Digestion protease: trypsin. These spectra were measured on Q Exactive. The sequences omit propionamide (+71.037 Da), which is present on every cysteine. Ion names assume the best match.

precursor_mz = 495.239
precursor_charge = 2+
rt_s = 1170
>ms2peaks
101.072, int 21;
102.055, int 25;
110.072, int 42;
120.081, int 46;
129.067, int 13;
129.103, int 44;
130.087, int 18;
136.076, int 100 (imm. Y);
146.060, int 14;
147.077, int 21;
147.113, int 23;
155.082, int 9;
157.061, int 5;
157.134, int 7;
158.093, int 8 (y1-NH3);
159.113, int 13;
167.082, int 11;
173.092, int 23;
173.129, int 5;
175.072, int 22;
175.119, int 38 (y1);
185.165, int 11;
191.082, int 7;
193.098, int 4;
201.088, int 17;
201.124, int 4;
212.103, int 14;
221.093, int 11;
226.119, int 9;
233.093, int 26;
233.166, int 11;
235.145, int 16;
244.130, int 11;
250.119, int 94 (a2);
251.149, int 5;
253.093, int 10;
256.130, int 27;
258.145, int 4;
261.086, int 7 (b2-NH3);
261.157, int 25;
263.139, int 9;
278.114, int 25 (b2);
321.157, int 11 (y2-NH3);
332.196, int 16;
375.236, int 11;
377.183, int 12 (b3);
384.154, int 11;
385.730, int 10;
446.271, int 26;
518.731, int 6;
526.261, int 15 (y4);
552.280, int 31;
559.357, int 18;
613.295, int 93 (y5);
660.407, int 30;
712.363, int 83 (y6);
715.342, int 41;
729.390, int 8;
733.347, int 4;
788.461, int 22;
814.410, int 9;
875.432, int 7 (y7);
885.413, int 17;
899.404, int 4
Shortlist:
#1 NYVSSTYR: 99%
Monoisotopic mass: 988.4614 Da
Share of listed intensity explained: 37%
Backbone bonds with an ion: 5 of 7
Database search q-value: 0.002
Neutral mass: 988.463 Da
Stretches of unproven order: S5-Y7